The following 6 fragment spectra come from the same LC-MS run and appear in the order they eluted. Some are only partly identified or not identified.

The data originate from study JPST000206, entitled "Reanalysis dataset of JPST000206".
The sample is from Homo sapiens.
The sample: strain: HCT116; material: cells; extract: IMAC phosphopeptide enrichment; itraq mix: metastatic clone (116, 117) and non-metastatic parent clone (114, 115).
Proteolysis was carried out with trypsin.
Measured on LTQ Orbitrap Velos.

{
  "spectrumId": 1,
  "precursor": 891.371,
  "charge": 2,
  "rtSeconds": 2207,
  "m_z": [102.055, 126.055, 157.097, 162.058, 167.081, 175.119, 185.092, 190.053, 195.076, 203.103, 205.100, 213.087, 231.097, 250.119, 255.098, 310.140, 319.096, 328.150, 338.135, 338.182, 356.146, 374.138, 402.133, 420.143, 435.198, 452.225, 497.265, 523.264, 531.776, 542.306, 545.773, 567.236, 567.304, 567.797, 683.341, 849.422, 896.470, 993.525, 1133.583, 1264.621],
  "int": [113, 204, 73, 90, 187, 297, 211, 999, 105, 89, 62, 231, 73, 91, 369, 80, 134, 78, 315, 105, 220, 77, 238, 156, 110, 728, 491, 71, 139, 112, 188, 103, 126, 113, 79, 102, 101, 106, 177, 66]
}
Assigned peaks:
m/z 102.055: immonium E
m/z 162.058: a1+
m/z 175.119: y1+
m/z 190.053: b1+
m/z 203.103: internal ET-CO
m/z 213.087: internal ET-H2O
m/z 231.097: internal ET
m/z 255.098: b2-CH4SO+
m/z 319.096: b2+
m/z 338.182: y2+
m/z 356.146: b3-CH4SO+
m/z 402.133: b3-H2O+
m/z 420.143: b3+
m/z 435.198: y3-NH3+
m/z 452.225: y3+
m/z 497.265: y7++
m/z 531.776: y8-H3PO4++
m/z 542.306: internal PGK(+144.10)D
m/z 683.341: y11-H3PO4++
m/z 896.470: y6+
m/z 993.525: y7+
m/z 1133.583: y9-H3PO4+
m/z 1264.621: y10-H3PO4+
Candidates, best first:
1. (+42.01)-M(+15.99)ETMAS(+79.97)PGK(+144.10)DNYR 99%
Modified residues: acetylation on the N-terminus, oxidation on M1, phosphorylation on S6 and an iTRAQ 4-plex tag on K9
Elemental formula: C67[13C]3H113N19[15N]O28PS2
Species: Homo sapiens

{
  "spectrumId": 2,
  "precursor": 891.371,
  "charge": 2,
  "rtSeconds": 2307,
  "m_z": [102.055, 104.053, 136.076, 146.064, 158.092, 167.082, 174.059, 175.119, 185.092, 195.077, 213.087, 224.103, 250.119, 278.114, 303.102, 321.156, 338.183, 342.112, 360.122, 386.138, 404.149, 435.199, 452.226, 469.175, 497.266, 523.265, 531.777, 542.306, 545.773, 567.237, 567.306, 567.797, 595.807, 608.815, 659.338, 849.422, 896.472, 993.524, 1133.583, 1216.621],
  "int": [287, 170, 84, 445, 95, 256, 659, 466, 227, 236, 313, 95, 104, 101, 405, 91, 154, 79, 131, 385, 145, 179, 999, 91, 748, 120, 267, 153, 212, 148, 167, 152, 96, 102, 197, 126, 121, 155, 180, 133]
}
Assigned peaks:
m/z 102.055: immonium E
m/z 104.053: immonium M
m/z 136.076: immonium Y
m/z 146.064: a1+
m/z 158.092: y1-NH3+
m/z 174.059: b1+
m/z 175.119: y1+
m/z 250.119: internal NY-CO
m/z 278.114: internal NY
m/z 303.102: b2+
m/z 321.156: y2-NH3+
m/z 338.183: y2+
m/z 386.138: b3-H2O+
m/z 404.149: b3+
m/z 435.199: y3-NH3+
m/z 452.226: y3+
m/z 497.266: y7++
m/z 531.777: y8-H3PO4++
m/z 542.306: internal PGK(+144.10)D
m/z 896.472: y6+
m/z 993.524: y7+
m/z 1133.583: y9-H3PO4+
Candidates, best first:
1. (+42.01)-METM(+15.99)AS(+79.97)PGK(+144.10)DNYR 99%
Modified residues: acetylation on the N-terminus, oxidation on M4, phosphorylation on S6 and an iTRAQ 4-plex tag on K9
Elemental formula: C67[13C]3H113N19[15N]O28PS2
Species: Homo sapiens

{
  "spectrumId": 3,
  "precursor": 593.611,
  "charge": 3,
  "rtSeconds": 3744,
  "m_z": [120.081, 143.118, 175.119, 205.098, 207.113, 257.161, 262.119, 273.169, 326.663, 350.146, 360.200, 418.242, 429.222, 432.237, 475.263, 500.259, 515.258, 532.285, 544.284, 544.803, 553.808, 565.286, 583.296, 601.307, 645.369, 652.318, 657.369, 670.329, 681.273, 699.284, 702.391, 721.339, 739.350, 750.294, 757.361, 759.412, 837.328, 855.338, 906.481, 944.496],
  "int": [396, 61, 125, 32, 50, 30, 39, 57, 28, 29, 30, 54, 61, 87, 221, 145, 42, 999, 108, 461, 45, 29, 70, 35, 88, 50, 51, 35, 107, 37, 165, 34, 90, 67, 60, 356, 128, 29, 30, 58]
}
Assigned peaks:
m/z 120.081: immonium F
m/z 175.119: y1+
m/z 205.098: internal FG
m/z 257.161: y2-NH3+
m/z 262.119: internal FGG
m/z 273.169: b1+
m/z 360.200: b2+
m/z 418.242: y4+
m/z 429.222: b3-H3PO4+
m/z 475.263: y5+
m/z 500.259: b4-H3PO4+
m/z 515.258: y6-NH3+
m/z 532.285: y6+
m/z 601.307: b5-H3PO4+
m/z 645.369: y7+
m/z 681.273: b5-H2O+
m/z 699.284: b5+
m/z 702.391: y8+
m/z 759.412: y9+
m/z 855.338: b7-H2O+
m/z 906.481: y10+
Candidates, best first:
1. (+144.10)-QSS(+79.97)ATSSFGGLGGGSVR 85%
2. (+144.10)-QS(+79.97)SATSSFGGLGGGSVR 5%
3. (+144.10)-QSSAT(+79.97)SSFGGLGGGSVR 5%
Positional isomers that this scan does not fully resolve.
Modified residues: an iTRAQ 4-plex tag on the N-terminus and phosphorylation on S3
Elemental formula: C67[13C]3H116N22[15N]O29P
Species: Homo sapiens

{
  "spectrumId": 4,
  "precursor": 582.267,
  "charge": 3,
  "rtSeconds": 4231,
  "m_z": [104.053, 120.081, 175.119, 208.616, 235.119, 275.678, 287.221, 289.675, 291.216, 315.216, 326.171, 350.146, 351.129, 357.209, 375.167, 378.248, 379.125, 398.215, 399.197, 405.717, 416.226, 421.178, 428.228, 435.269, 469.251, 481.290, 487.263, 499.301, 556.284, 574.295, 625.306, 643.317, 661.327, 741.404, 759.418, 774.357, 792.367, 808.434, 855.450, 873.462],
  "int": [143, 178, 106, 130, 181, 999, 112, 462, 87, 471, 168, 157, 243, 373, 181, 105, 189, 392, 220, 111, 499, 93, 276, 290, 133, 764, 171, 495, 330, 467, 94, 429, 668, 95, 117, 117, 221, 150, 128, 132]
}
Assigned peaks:
m/z 104.053: immonium M
m/z 175.119: y1+
m/z 208.616: y4++
m/z 287.221: a2+
m/z 315.216: b2+
m/z 375.167: internal PYN
m/z 398.215: y4-H2O+
m/z 399.197: y4-NH3+
m/z 416.226: y4+
m/z 469.251: y5-H2O+
m/z 481.290: b4-H3PO4+
m/z 487.263: y5+
m/z 556.284: y6-H2O+
m/z 574.295: y6+
m/z 643.317: y7-H2O+
m/z 661.327: y7+
m/z 741.404: b6-H3PO4+
m/z 774.357: y8-H2O+
m/z 792.367: y8+
m/z 855.450: b7-H3PO4+
Candidates, best first:
1. (+144.10)-GLPS(+79.97)PYNMSSAPGSR 85%
2. (+144.10)-GLPSPYNMS(+79.97)SAPGSR 5%
3. (+144.10)-GLPSPYNMSS(+79.97)APGSR 5%
Positional isomers that this scan does not fully resolve.
Modified residues: an iTRAQ 4-plex tag on the N-terminus and phosphorylation on S4
Elemental formula: C68[13C]3H114N20[15N]O26PS
Species: Homo sapiens

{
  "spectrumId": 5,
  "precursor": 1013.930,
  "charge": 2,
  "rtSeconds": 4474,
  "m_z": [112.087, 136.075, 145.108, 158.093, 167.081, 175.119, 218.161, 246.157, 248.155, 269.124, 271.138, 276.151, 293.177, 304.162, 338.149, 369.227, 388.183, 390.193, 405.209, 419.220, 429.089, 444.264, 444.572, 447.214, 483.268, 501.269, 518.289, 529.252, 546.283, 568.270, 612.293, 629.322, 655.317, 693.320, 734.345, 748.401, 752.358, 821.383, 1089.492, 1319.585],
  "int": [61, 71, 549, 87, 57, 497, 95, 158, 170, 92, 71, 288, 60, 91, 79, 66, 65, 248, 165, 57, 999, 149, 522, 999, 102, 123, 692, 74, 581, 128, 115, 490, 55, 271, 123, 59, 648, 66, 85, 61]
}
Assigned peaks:
m/z 112.087: immonium R-NH3
m/z 136.075: immonium Y
m/z 145.108: intact tag
m/z 158.093: y1-NH3+
m/z 175.119: y1+
m/z 248.155: a1+
m/z 269.124: internal PGN
m/z 271.138: internal NGV
m/z 276.151: b1+
m/z 304.162: y2+
m/z 388.183: y3-NH3+
m/z 390.193: b2+
m/z 405.209: y3+
m/z 419.220: a3+
m/z 447.214: b3+
m/z 518.289: a4+
m/z 529.252: b4-NH3+
m/z 546.283: b4+
m/z 568.270: y4+
m/z 629.322: b5-CH4SO+
m/z 693.320: b5+
m/z 734.345: y6-H2O+
m/z 752.358: y6+
m/z 821.383: y7-H3PO4+
m/z 1089.492: y10-H3PO4+
Candidates, best first:
1. (+144.10)-MNGVM(+15.99)FPGNS(+79.97)PSYTER 98%
Modified residues: an iTRAQ 4-plex tag on the N-terminus, oxidation on M5 and phosphorylation on S10
Elemental formula: C80[13C]3H128N22[15N]O30PS2
Species: Homo sapiens

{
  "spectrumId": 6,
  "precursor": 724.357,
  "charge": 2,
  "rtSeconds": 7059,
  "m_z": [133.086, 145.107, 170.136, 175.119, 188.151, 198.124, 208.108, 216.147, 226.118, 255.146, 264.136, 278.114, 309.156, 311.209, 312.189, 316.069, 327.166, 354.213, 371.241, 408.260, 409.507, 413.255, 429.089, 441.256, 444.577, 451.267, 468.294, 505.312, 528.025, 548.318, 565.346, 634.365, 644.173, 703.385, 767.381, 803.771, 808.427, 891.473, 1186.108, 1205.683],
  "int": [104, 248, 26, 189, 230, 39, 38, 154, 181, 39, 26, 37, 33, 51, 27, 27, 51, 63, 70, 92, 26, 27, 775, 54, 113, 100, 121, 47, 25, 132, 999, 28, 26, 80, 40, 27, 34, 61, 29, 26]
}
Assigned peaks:
m/z 145.107: intact tag
m/z 175.119: y1+
m/z 188.151: a1+
m/z 198.124: internal PQ-CO
m/z 216.147: b1+
m/z 226.118: internal PQ
m/z 309.156: internal PQT-H2O
m/z 327.166: internal PQT
m/z 354.213: y3-NH3+
m/z 371.241: y3+
m/z 441.256: b3+
m/z 451.267: y4-NH3+
m/z 468.294: y4+
m/z 548.318: y5-NH3+
m/z 565.346: y5+
m/z 634.365: y6-H3PO4+
m/z 808.427: y8-H3PO4+
Candidates, best first:
1. (+144.10)-APQTSSS(+79.97)PPPVR 80%
2. (+144.10)-APQTS(+79.97)SSPPPVR 10%
3. (+144.10)-APQTSS(+79.97)SPPPVR 5%
Positional isomers that this scan does not fully resolve.
Species: Homo sapiens